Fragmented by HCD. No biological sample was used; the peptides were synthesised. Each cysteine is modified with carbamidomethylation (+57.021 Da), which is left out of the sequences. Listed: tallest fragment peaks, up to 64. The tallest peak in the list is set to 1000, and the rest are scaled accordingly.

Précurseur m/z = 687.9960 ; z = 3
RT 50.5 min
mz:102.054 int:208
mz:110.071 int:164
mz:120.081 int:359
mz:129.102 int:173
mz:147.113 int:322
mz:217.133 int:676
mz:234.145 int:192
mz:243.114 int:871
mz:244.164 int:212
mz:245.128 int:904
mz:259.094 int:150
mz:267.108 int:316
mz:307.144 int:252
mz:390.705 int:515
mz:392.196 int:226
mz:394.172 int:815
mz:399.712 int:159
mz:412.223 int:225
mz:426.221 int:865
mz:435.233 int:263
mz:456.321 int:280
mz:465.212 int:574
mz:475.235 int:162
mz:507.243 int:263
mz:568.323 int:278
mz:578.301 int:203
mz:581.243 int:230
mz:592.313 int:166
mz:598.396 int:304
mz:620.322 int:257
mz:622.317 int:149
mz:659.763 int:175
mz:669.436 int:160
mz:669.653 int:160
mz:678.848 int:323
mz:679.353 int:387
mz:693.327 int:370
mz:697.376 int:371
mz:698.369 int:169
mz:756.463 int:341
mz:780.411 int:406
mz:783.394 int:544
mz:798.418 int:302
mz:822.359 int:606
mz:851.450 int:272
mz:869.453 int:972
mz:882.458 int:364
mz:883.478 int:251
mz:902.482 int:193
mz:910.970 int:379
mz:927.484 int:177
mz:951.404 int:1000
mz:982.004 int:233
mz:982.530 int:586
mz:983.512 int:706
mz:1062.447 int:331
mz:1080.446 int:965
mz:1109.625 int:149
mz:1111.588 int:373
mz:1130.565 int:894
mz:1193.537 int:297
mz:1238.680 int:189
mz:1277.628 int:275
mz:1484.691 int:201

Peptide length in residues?
18 residues in total.

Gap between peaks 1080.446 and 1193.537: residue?
It works out to 113.091, which fits leucine or isoleucine (L/I) (residue mass 113.084).

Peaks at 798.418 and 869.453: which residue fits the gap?
The interval measures 71.035 and matches alanine (A), residue mass 71.037.

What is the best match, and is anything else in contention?
1. HFGLLETALEEEDLASCK | 99%

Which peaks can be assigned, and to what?
147.113 is y(1)+; 307.144 is y(2)+; 394.172 is y(3)+; 465.212 is y(4)+; 578.301 is y(5)+; 693.327 is y(6)+; 822.359 is y(7)+; 951.404 is y(8)+; 1080.446 is y(9)+; 1193.537 is y(10)+; 568.323 is b(5)+; 697.376 is b(6)+; 798.418 is b(7)+; 399.712 is b(7)++; 869.453 is b(8)+; 435.233 is b(8)++; 982.530 is b(9)+; 1111.588 is b(10)+; 1484.691 is b(13)+; 129.102 is y(1)-H2O+; 1062.447 is y(9)-H2O+; 679.353 is b(6)-H2O+; 780.411 is b(7)-H2O+; 390.705 is b(7)-H2O++; 851.450 is b(8)-H2O+; 426.221 is b(8)-H2O++; 259.094 is internal-EE; 102.054 is Imm-E; 110.071 is Imm-H; 120.081 is Imm-F